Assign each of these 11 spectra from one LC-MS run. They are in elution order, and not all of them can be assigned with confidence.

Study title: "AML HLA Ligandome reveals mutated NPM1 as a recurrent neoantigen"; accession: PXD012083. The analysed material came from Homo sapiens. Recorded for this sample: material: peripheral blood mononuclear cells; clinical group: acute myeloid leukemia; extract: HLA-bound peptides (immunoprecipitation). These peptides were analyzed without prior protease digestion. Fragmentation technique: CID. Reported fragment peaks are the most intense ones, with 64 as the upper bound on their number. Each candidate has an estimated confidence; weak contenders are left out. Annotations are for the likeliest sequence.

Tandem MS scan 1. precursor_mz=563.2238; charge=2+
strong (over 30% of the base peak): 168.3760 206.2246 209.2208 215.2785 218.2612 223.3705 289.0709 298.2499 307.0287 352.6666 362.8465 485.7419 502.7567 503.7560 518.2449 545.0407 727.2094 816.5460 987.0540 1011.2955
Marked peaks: none
Possible identities: none found
Observed mass: 1124.433 Da

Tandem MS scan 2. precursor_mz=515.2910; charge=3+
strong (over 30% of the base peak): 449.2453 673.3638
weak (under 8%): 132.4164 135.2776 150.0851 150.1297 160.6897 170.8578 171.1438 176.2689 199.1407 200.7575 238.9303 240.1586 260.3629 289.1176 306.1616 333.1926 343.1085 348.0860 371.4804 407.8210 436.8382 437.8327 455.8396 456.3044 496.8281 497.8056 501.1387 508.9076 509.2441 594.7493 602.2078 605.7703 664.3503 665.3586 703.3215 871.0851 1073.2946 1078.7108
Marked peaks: none
Possible identities: no reliable match
Observed mass: 1542.851 Da

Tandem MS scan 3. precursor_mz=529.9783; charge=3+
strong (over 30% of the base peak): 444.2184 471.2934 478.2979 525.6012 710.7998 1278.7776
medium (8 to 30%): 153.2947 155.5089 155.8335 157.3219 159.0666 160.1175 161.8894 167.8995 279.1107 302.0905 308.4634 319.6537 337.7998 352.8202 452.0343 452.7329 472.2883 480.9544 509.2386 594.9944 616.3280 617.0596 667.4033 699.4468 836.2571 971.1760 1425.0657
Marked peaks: none
Possible identities: not identified
Observed mass: 1586.913 Da

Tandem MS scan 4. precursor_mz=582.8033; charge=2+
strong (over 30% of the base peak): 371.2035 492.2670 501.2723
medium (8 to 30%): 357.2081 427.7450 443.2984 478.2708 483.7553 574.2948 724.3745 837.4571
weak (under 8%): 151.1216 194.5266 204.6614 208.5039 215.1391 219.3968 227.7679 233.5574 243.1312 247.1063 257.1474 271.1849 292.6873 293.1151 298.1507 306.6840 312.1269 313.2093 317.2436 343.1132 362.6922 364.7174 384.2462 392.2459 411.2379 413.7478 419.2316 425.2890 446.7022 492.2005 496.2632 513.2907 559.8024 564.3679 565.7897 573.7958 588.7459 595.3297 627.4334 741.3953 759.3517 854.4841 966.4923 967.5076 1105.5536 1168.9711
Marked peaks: none
Possible identities: unassigned
Observed mass: 1163.592 Da

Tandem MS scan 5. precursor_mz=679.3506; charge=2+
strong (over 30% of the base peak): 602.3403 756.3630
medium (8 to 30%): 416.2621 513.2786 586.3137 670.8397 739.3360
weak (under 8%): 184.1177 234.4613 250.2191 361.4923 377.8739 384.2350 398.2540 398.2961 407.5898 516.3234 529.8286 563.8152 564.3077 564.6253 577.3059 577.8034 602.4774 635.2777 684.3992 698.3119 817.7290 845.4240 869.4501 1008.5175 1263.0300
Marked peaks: y4 = 602.34, y6 +QD = 845.42, b3 +RVQ = 384.24, b4 +E = 513.28, b6 +QD = 756.36, b7 +L = 869.45, b9++ +RQ = 577.31, b6-NH3 = 739.34, b8-NH3 = 1008.52, parent-NH3++ = 670.84, int LRQ = 398.25, b9++ iso1 = 577.80
Possible identities:
#1 RVQEQDLRQW (prob. 95%)
Protein match: Chromodomain-helicase-DNA-binding protein 1-like (CHD1L, Q86WJ1) | Residues: 30-39 | Observed mass: 1356.687 Da | Order taken from the database: R1-Q3, Q5-D6, R8-Q9

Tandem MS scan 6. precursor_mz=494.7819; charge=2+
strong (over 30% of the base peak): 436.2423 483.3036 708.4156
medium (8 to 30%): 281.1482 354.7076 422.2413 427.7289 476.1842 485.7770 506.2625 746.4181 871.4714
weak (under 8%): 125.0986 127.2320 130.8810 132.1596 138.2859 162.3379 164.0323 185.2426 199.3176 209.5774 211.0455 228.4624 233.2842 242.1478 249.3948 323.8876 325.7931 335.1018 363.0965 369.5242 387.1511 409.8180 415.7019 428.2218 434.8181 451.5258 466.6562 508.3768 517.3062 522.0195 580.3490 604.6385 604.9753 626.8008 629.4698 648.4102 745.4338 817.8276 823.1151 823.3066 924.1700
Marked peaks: y2 +YV = 281.15, y4 +PQ = 506.26, b4 = 483.30, b5 +P = 580.35, b6 +Q = 708.42, b6++ = 354.71, b7 +Y = 871.47, b7++ = 436.24, b7-NH3++ = 427.73, parent-H2O++ = 485.78
Possible identities:
#1 VRNLPQYV (prob. 60%)
Observed mass: 987.549 Da

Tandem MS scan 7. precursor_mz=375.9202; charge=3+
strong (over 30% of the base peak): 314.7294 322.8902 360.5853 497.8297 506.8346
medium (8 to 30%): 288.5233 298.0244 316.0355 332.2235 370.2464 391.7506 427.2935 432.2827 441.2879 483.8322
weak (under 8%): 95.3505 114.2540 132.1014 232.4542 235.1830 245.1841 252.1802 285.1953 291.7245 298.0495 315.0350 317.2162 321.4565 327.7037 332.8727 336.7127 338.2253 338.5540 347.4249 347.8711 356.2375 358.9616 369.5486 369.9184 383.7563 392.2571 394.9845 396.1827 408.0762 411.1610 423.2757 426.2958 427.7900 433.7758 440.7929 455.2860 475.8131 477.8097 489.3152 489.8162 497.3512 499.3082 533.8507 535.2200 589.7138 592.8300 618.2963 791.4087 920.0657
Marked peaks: y1 +I = 132.10, y2 +L = 245.18, y5++ +KRV = 314.73, b3 +QIK = 370.25, b4 +A = 441.29, b7++ +GKR = 391.75, b9++ +VL = 497.83, b4-H2O = 423.28, b8-H2O++ = 432.28, b9-NH3++ = 489.32, parent-H2O+++ = 369.92
Possible identities:
#1 QIKAGKRVLI (prob. 65%)
Observed mass: 1124.739 Da

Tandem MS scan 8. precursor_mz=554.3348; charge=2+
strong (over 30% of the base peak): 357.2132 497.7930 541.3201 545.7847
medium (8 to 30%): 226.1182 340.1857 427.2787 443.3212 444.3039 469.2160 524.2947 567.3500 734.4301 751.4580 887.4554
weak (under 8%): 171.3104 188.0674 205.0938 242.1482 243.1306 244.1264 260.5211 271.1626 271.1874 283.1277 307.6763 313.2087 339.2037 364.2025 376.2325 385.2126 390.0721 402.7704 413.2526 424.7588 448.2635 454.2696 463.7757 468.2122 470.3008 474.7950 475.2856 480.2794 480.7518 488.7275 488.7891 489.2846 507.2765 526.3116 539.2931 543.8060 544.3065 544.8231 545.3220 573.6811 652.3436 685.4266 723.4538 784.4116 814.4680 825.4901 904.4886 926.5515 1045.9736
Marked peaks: y3 +PQL = 357.21, y4 +I = 470.30, y5 +P = 567.35, b2 +RR = 313.21, b4 +LD = 541.32, b4++ = 271.16, b6 +PI = 751.46, b6++ = 376.23, b7++ +P = 424.76, b8++ +Q = 488.79, y2-H2O = 242.15, y2-NH3 = 243.13, y3-H2O = 339.20, y3-NH3 = 340.19, b4-NH3 = 524.29, b6-NH3 = 734.43, b8-NH3++ = 480.28, int PQ = 226.12
Possible identities:
#1 RRLDPIPQL (prob. 90%)
Observed mass: 1106.655 Da | Order taken from the database: L3-D4

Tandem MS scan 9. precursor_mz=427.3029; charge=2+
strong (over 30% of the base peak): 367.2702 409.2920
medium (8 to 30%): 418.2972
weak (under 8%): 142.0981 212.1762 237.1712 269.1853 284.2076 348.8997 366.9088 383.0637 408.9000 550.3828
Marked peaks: none
Possible identities: not identified
Observed mass: 852.591 Da

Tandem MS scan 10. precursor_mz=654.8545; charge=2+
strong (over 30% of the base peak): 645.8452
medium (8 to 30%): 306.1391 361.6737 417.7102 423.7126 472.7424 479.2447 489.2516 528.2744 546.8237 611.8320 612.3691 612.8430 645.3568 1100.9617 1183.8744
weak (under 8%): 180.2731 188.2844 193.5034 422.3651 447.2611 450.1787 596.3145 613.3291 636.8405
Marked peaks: none
Possible identities: none found
Observed mass: 1307.694 Da

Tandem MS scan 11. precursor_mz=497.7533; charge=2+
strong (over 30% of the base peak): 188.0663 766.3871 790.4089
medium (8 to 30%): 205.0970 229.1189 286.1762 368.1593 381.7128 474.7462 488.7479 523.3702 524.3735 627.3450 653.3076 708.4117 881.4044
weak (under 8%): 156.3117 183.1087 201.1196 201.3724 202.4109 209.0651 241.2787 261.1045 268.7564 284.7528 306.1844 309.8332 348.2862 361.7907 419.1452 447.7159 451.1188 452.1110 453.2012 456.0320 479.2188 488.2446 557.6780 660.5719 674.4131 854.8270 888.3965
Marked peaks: y1 +W = 205.10, y2 +Y = 368.16, y4 +RE = 653.31, y5 +I = 766.39, b2 +ID = 229.12, b5 +IRE = 627.35, b6 +Y = 790.41, parent-H2O++ = 488.75
Possible identities:
#1 IDIREYW (prob. 90%)
Observed mass: 993.492 Da | Order taken from the database: I1-D2, R4-E5